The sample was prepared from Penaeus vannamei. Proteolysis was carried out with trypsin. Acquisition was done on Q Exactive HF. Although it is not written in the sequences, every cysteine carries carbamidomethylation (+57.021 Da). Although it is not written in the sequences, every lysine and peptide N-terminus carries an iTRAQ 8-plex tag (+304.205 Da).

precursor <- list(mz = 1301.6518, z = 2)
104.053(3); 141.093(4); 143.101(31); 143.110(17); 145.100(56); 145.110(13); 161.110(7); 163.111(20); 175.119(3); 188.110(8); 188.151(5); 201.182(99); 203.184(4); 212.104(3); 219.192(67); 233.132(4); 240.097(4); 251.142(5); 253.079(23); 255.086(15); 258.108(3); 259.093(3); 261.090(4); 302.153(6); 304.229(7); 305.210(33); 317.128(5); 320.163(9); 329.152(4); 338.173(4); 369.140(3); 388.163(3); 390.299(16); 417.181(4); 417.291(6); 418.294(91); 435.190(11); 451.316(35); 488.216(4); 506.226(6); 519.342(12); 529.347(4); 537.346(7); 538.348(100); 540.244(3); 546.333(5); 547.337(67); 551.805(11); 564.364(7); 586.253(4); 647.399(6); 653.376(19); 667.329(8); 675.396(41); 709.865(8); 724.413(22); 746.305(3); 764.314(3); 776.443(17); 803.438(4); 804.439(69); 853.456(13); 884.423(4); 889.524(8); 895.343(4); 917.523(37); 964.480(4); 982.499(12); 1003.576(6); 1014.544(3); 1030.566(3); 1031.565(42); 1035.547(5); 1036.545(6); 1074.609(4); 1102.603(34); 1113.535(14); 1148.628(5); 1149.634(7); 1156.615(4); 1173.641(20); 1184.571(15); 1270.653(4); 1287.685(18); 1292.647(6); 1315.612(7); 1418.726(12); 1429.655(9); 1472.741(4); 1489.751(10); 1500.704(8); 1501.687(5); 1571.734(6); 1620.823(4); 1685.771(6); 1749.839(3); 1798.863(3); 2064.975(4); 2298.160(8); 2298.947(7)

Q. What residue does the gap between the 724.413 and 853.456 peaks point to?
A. The match is glutamate (E): gap 129.043, residue mass 129.043.

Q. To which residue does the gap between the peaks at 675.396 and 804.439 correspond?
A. Subtraction gives 129.043, which matches the residue mass of glutamate (E) (129.043).

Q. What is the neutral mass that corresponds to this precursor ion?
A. Result 2601.289 Da; calc: (m/z − 1.00728) × 2.

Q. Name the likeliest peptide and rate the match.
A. LEQELNAANMAMEEADSK (confidence 0.99)

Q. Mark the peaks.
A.
451.316 y1
538.348 y2
653.376 y3
724.413 y4
853.456 y5
982.499 y6
1113.535 y7
1184.571 y8
1315.612 y9
1429.655 y10
1500.704 y11
1571.734 y12
1685.771 y13
1798.863 y14
418.294 b1
547.337 b2
675.396 b3
804.439 b4
917.523 b5
1031.565 b6
1102.603 b7
1173.641 b8
1287.685 b9
1418.726 b10
1489.751 b11
1749.839 b13
964.480 y6-H2O
1014.544 b6-NH3
1156.615 b8-NH3
1270.653 b9-NH3
1472.741 b11-NH3
390.299 a1
519.342 a2
647.399 a3
776.443 a4
889.524 a5
1003.576 a6
1074.609 a7
1292.647 p-H2O++
240.097 int. EQ-H2O
258.108 int. EQ
259.093 int. EE
261.090 int. ME
317.128 int. ANM
388.163 int. AANM
104.053 M immonium
305.210 tag ion

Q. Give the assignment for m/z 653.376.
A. m/z 653.376: y3, the last 3 residues (DSK), charge 1+.

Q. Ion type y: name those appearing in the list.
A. y1, y2, y3, y4, y5, y6, y7, y8, y9, y10, y11, y12, y13 and y14.

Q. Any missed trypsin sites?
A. No missed cleavages.

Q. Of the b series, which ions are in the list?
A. b1, b2, b3, b4, b5, b6, b7, b8, b9, b10, b11 and b13.